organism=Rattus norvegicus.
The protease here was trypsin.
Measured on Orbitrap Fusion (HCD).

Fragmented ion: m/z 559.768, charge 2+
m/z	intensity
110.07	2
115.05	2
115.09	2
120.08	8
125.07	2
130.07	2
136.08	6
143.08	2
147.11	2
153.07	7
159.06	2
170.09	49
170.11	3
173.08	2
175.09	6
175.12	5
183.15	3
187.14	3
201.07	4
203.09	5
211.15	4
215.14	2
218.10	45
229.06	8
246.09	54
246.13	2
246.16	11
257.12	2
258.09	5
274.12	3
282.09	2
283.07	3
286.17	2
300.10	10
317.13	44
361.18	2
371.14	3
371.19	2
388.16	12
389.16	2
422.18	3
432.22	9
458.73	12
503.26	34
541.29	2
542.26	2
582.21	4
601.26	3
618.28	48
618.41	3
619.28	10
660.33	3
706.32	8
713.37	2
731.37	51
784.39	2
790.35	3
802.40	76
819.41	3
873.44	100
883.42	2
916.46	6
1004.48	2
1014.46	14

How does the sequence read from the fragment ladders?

Precursor: m/z 559.768; charge: 2+; neutral mass: 1117.521 Da.

y ladder, read from the C-terminal end, beginning with water plus a proton (19.018):
y2 246.16: +227.14 = a gap that could be A + R, or L/I + N, or Q + V
y3 361.18: +115.02 = D
y4 432.22: +71.04 = A
y5 503.26: +71.04 = A
y6 618.28: +115.02 = D
y7 731.37: +113.09 = L/I
y8 802.40: +71.03 = A
y9 873.44: +71.04 = A
y10 1004.48: +131.04 = M
Delta (MH+ - last y): 114.05 = N

b series from the N-terminal end, starting value H+ (1.007):
b2 246.09: +245.08 = a gap that could be M + N
b3 317.13: +71.04 = A
b4 388.16: +71.03 = A

What the steps support is NMAALDAAD[227.14]; they leave the rest open. Each L may be isoleucine.

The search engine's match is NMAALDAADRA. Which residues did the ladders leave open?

227.14: RA, 227.138 by calculation
Whole peptide: calculated 1117.519 Da, measured 1117.521.

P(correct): 0.99
Matched peaks:
115.09,internal-AA-CO
143.08,internal-AA
175.09,internal-MA-CO
203.09,internal-MA
218.10,a2
229.06,b2-NH3
246.09,b2
246.16,y2
274.12,internal-MAA
300.10,b3-NH3
317.13,b3
361.18,y3
371.14,b4-NH3
371.19,internal-AALD
388.16,b4
432.22,y4
503.26,y5
601.26,y6-NH3
618.28,y6
731.37,y7
784.39,y8-H2O
802.40,y8
873.44,y9
1004.48,y10